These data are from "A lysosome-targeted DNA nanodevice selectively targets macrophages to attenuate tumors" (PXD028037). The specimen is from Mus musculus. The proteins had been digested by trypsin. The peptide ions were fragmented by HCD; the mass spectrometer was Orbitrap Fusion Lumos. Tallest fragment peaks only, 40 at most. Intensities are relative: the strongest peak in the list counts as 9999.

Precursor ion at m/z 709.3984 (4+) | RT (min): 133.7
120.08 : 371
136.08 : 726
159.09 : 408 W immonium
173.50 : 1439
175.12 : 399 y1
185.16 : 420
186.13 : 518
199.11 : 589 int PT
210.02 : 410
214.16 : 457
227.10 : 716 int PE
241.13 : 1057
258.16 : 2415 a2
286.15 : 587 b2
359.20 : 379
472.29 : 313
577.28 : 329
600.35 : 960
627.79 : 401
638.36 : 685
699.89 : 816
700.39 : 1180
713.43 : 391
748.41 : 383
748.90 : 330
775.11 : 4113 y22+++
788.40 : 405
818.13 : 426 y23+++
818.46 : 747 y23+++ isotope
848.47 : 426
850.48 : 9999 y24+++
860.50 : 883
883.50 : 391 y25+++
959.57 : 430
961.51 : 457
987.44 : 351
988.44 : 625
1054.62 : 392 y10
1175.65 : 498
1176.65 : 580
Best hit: WVPEPTGPLRPPRPAEPITDVAVIAR (60%)